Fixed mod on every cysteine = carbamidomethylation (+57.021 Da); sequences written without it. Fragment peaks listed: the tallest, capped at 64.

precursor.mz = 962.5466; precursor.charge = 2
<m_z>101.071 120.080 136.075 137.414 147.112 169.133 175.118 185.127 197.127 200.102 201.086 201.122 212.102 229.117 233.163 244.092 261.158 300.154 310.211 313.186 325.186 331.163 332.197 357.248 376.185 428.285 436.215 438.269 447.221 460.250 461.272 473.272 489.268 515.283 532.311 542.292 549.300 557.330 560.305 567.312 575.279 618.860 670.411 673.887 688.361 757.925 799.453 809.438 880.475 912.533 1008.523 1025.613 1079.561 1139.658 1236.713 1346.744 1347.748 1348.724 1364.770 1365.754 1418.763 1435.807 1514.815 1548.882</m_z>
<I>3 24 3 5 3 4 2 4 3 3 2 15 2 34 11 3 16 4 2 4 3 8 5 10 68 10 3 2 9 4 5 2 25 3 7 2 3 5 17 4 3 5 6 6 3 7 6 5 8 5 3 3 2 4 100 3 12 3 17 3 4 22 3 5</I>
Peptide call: DLFLAQPNLLELEAPIK
Confidence in the match: tentative
Other candidates: DIFLAQPNLLELEAPIK, tentative
The I/L forms fit the peaks equally well.
Neutral mass: 1923.079 Da
Labelled peaks, assuming the first:
147.112 y1
357.248 y3
428.285 y4
557.330 y5
670.411 y6
799.453 y7
912.533 y8
1025.613 y9
1139.658 y10
1236.713 y11
618.860 y11^2
1364.770 y12
1435.807 y13
1548.882 y14
229.117 b2
376.185 b3
489.268 b4
560.305 b5
688.361 b6
1347.748 y12-NH3
673.887 y12-H2O^2
542.292 b5-H2O
201.122 a2
461.272 a4
532.311 a5
185.127 internal LA
200.102 internal AQ
201.086 internal EA
212.102 internal PN
233.163 internal LF-CO
261.158 internal LF
313.186 internal LAQ
325.186 internal PNL
332.197 internal FLA
438.269 internal PNLL
460.250 internal FLAQ
567.312 internal PNLLE
101.071 Imm-Q
120.080 Imm-F

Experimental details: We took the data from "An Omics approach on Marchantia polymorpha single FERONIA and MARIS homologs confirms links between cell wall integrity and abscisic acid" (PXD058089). The sample comes from Marchantia polymorpha. Sample details: run type: fraction series; material: thallus with rhizoids; pooled conditions: Tak-1, Tak-2, Mpfer-1, Mpmri-1; extract: strong cation exchange fractionation; fraction: SCX fraction 6. The digestion used trypsin. MS instrument: Q Exactive Plus | fragmentation: HCD.